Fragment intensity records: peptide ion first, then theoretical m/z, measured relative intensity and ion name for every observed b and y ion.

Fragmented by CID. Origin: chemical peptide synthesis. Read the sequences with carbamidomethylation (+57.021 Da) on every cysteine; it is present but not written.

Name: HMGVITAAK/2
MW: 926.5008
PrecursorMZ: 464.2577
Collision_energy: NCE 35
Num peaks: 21
147.113 29 y1
213.102 1 b4²⁺
218.150 37 y2
252.163 25 y5²⁺
269.107 496 b2
289.187 26 y3
320.168 5 b6²⁺
326.128 16 b3
330.208 1 y7²⁺
355.686 7 b7²⁺
390.235 42 y4
391.205 9 b8²⁺
425.197 65 b4
503.319 78 y5
538.281 36 b5
602.387 39 y6
639.328 27 b6
659.409 999 y7
710.365 79 b7
781.403 145 b8
790.449 424 y8

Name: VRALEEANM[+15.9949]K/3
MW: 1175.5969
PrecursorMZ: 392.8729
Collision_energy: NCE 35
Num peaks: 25
147.113 29 y1
204.599 20 y3²⁺
220.653 75 b4²⁺
240.118 195 y4²⁺
256.177 77 b2
285.174 999 b5²⁺
294.148 40 y2
304.639 230 y5²⁺
327.214 77 b3
349.695 839 b6²⁺
369.160 106 y6²⁺
385.214 415 b7²⁺
408.191 505 y3
425.702 13 y7²⁺
440.298 327 b4
442.235 42 b8²⁺
461.221 44 y8²⁺
479.228 774 y4
515.753 90 b9²⁺
539.271 160 y9²⁺
569.341 469 b5
608.271 635 y5
698.383 136 b6
737.313 34 y6
769.420 9 b7

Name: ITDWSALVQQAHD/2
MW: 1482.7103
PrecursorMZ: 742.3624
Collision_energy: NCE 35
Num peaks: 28
215.139 20 b2
271.104 79 y2
330.166 60 b3
342.141 82 y3
349.167 4 y6²⁺
405.709 2 y7²⁺
441.227 21 y8²⁺
470.199 248 y4
516.245 155 b4
577.783 54 y10²⁺
598.258 787 y5
603.277 156 b5
635.297 118 y11²⁺
674.314 357 b6
675.844 658 b12²⁺
685.820 205 y12²⁺
697.326 999 y6
787.398 315 b7
810.410 443 y7
881.448 455 y8
886.467 559 b8
968.480 572 y9
1014.525 188 b9
1142.584 108 b10
1154.559 89 y10
1213.621 144 b11
1269.586 158 y11
1370.634 33 y12

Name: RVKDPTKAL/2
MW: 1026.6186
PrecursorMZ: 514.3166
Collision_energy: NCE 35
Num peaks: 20
203.139 11 y2
256.177 3 b2
265.171 7 y5²⁺
298.679 1 b5²⁺
331.234 59 y3
349.203 25 b6²⁺
384.272 47 b3
413.251 999 b7²⁺
432.282 34 y4
436.266 22 y8²⁺
448.769 796 b8²⁺
499.299 849 b4
529.334 470 y5
596.352 11 b5
644.361 20 y6
697.399 61 b6
772.456 5 y7
825.494 37 b7
871.525 8 y8
896.531 5 b8

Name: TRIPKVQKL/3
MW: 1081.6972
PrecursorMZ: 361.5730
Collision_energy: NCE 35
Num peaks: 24
132.102 164 y1
186.124 8 b3²⁺
194.631 3 y3²⁺
234.650 32 b4²⁺
244.166 288 y4²⁺
258.156 182 b2
260.197 108 y2
298.698 87 b5²⁺
308.213 18 y5²⁺
348.232 226 b6²⁺
371.240 468 b3
388.255 109 y3
412.261 69 b7²⁺
413.281 30 y7²⁺
468.293 243 b4
476.309 999 b8²⁺
487.324 323 y4
491.332 10 y8²⁺
596.388 222 b5
615.419 24 y5
695.456 42 b6
712.472 14 y6
823.515 33 b7
825.556 2 y7

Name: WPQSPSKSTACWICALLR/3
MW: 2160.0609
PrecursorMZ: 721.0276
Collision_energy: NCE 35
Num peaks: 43
284.139 74 b2
288.203 96 y2
316.681 60 y5²⁺
373.223 48 y6²⁺
401.287 77 y3
406.208 40 b7²⁺
412.198 75 b3
449.725 17 b8²⁺
466.263 70 y7²⁺
472.324 190 y4
499.230 161 b4
500.248 62 b9²⁺
546.278 229 y8²⁺
581.797 100 y9²⁺
596.283 82 b5
615.782 196 b11²⁺
632.320 999 y10²⁺
632.355 999 y5
708.822 549 b12²⁺
739.884 119 y12²⁺
745.439 527 y6
765.364 143 b13²⁺
783.400 110 y13²⁺
811.410 127 b7
831.926 710 y14²⁺
845.379 64 b14²⁺
875.442 882 y15²⁺
880.898 129 b15²⁺
898.442 227 b8
931.518 569 y7
939.472 544 y16²⁺
987.998 529 y17²⁺
993.982 93 b17²⁺
999.489 92 b9
1070.526 99 b10
1091.549 176 y8
1162.586 40 y9
1230.557 69 b11
1263.634 26 y10
1350.666 36 y11
1416.636 15 b12
1529.721 11 b13
1565.793 3 y13

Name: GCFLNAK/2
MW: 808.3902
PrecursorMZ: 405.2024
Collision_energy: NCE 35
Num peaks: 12
147.113 13 y1
218.059 356 b2
218.150 356 y2
296.676 3 y5²⁺
332.193 78 y3
365.128 91 b3
376.692 46 y6²⁺
445.277 225 y4
478.212 40 b4
592.255 999 b5
592.345 999 y5
663.292 11 b6

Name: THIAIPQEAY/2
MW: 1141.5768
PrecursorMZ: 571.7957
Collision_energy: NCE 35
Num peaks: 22
182.081 47 y1
239.114 11 b2
253.118 52 y2
268.663 1 b5²⁺
317.190 1 b6²⁺
352.198 14 b3
381.219 15 b7²⁺
382.161 19 y3
423.235 64 b4
481.259 718 b9²⁺
510.219 7 y4
521.272 1 y9²⁺
536.319 999 b5
607.272 977 y5
633.372 11 b6
720.356 29 y6
761.430 63 b7
791.393 6 y7
890.473 119 b8
904.477 6 y8
961.510 132 b9
1041.536 1 y9

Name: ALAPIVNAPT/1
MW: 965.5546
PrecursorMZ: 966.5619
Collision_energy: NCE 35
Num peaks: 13
288.155 3 y3
353.218 15 b4
402.198 4 y4
466.302 24 b5
501.267 37 y5
565.371 126 b6
614.351 1 y6
679.414 132 b7
711.404 327 y7
750.451 999 b8
782.441 132 y8
847.504 41 b9
895.525 5 y9

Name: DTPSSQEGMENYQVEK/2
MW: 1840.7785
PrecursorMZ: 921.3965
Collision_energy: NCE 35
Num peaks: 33
276.155 6 y2
375.224 20 y3
401.167 3 b4
488.199 2 b5
503.282 22 y4
520.740 1 y8²⁺
549.250 1 y9²⁺
613.772 1 y10²⁺
616.257 8 b6
666.346 29 y5
677.801 2 y11²⁺
721.317 10 y12²⁺
745.300 31 b7
764.833 2 y13²⁺
780.389 53 y6
802.321 6 b8
813.359 999 y14²⁺
863.883 32 y15²⁺
909.431 57 y7
933.362 17 b9
1040.472 28 y8
1062.404 23 b10
1097.493 150 y9
1176.447 16 b11
1226.536 96 y10
1339.511 28 b12
1354.594 30 y11
1441.626 31 y12
1467.569 26 b13
1528.658 8 y13
1566.638 35 b14
1625.711 10 y14
1695.680 20 b15